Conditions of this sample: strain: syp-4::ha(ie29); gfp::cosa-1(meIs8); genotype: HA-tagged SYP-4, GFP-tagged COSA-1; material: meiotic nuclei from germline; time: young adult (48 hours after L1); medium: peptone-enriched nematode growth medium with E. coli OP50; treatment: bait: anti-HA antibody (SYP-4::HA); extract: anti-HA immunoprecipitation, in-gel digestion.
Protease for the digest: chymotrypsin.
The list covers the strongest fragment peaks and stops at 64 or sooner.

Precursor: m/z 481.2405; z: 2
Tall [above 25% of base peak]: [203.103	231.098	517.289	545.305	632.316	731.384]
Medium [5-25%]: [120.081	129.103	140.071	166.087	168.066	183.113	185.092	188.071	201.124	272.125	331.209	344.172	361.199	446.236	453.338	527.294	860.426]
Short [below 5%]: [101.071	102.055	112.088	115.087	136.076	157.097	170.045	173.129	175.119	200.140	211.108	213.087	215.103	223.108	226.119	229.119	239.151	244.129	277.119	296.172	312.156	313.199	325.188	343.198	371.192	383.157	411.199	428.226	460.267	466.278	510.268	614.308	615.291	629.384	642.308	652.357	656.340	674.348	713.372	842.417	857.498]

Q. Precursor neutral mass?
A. 960.466 Da, found by subtracting 1.00728 from the m/z and multiplying the difference by 2.

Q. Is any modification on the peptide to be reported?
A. No, there is none to report.

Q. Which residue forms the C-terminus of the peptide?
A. Tryptophan (W)

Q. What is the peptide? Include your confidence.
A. TEVDGVRW
Confidence in the match: 0.99

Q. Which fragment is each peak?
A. {"361.199": "y2", "460.267": "y3", "517.289": "y4", "632.316": "y5", "731.384": "y6", "860.426": "y7", "231.098": "b2", "344.172": "y2-17", "614.308": "y5-18", "615.291": "y5-17", "713.372": "y6-18", "842.417": "y7-18", "213.087": "b2-18", "312.156": "b3-18", "203.103": "a2", "129.103": "int GV-28", "157.097": "int GV", "201.124": "int EV-28", "211.108": "int EV-18", "215.103": "int VD", "229.119": "int EV", "272.125": "int VDG", "313.199": "int GVR", "371.192": "int VDGV", "428.226": "int DGVR", "102.055": "imm E", "112.088": "imm R-17"}

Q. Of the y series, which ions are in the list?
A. y2, y3, y4, y5, y6 and y7.

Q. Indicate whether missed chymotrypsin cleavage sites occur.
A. The peptide contains none.

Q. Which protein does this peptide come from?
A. Eukaryotic translation initiation factor 3 subunit G (eif-3.G, Q19706), residues 42 to 49.